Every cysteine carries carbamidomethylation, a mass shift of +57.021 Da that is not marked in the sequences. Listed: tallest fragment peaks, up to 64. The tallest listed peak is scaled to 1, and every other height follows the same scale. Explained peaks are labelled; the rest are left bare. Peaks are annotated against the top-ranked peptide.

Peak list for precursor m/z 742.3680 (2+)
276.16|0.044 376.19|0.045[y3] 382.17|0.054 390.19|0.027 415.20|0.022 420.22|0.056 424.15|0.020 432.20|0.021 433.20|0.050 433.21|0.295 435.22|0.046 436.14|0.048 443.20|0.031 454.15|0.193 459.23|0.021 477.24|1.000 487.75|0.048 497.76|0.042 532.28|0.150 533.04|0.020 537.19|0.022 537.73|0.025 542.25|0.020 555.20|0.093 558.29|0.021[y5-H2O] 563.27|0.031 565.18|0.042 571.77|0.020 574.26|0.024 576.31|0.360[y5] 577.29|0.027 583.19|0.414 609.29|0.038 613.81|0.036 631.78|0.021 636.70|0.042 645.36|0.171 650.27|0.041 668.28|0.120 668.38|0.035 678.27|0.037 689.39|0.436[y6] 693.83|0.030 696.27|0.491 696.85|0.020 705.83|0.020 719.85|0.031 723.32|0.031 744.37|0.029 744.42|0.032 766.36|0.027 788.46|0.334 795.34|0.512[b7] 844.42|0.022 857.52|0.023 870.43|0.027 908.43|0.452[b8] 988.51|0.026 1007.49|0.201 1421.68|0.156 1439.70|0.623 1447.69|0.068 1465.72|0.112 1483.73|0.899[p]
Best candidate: SRANHNDLLSNSR
Assignment confidence: very likely
Error: -4.9 ppm | Bond coverage: 3 of 12 | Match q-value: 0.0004 | Taxon: Saccharomyces cerevisiae | Neutral mass: 1482.721 Da | Residues the ladder does not order: S1-D7, L9-S10, N11-R13

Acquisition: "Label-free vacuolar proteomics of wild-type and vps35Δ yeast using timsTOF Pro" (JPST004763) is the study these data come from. Sample from Saccharomyces cerevisiae. Vacuoles were isolated from wild-type and vps35 deletion Saccharomyces cerevisiae grown to stationary phase and analysed by label-free proteomics. The aim was to identify retromer cargoes that accumulate in vacuoles when the retromer subunit Vps35 is missing. Experimental condition: strain: BY4741; material: isolated vacuoles; genotype: vps35 deletion; time: stationary phase. The sample was digested using trypsin. Acquisition instrument: timsTOF Pro.